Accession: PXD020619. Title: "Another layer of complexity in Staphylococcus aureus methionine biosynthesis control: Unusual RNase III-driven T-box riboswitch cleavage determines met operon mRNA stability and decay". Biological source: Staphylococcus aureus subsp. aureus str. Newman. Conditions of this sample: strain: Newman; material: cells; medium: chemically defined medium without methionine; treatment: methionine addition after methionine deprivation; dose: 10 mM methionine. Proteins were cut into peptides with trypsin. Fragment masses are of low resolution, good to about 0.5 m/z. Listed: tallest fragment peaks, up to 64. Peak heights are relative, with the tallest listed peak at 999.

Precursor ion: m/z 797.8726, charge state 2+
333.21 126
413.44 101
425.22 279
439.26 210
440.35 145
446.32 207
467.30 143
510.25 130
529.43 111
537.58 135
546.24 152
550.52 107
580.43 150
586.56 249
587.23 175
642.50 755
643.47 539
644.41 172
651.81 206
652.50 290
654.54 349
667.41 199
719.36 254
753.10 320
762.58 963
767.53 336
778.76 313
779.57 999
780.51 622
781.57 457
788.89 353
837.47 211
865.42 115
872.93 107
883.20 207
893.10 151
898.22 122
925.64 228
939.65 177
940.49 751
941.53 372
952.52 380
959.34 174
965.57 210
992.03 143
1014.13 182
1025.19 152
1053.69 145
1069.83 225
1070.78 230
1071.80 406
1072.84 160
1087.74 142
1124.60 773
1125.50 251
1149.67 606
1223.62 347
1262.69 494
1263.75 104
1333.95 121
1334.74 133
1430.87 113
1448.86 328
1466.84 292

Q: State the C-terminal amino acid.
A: Lysine (K).

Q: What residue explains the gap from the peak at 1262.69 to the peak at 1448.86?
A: With a residue mass of 186.08, tryptophan (W) matches the gap of 186.17.

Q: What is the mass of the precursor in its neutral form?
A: In daltons, 1593.731, from (m/z − 1.00728) × 2.

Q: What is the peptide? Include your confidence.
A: KDQVGDDEFDLWK, 0.99

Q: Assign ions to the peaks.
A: 333.21 -> y2, 446.32 -> y3, 837.47 -> y6, 952.52 -> y7, 1124.60 -> y9, 1223.62 -> y10, 1466.84 -> y12, 1149.67 -> b10, 1262.69 -> b11, 1448.86 -> b12, 1334.74 -> y11-NH3, 510.25 -> b5-H2O, 1430.87 -> b12-H2O, 788.89 -> precursor-H2O^2, 1125.50 -> y9+i, 1263.75 -> b11+i